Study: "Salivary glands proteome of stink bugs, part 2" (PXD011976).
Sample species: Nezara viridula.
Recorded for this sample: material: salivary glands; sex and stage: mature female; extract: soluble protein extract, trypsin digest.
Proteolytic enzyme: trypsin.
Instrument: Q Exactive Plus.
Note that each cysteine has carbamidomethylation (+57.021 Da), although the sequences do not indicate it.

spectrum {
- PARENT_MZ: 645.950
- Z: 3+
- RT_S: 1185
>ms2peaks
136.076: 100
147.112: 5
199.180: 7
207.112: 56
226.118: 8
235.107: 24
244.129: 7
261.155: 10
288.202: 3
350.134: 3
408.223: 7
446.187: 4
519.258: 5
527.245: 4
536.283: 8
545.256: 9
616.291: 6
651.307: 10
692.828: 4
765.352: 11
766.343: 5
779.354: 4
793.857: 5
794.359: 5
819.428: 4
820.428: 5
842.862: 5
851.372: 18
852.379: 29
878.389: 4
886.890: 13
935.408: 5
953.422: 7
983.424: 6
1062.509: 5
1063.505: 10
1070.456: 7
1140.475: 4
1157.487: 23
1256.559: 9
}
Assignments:
147.112	y1
261.155	y2
408.223	y3
536.283	y4
651.307	y5
765.352	y6
852.379	y7
983.424	y8
1070.456	y9
1157.487	y10
1256.559	y11
692.828	y12²⁺
793.857	y14²⁺
851.372	y15²⁺
886.890	y16²⁺
235.107	b2
350.134	b3
779.354	b7
953.422	b9
244.129	y2-NH3
519.258	y4-NH3
842.862	y15-NH3²⁺
935.408	b9-H2O
207.112	a2
446.187	internal-DSDK
136.076	Imm-Y
794.359	y14²⁺ 13C
Top hit: YADSDKVSSMSNDQFNK
Match probability: 99%
Formula: C80H122N22O32S
Calculated monoisotopic mass: 1934.8316 Da
Bonds covered: 15 of 16
From protein: Uncharacterized protein (NEZAVI_LOCUS3164, A0A9P0E7K1)
Location: 232-248
Taxon: Nezara viridula
Measured neutral mass: 1934.828 Da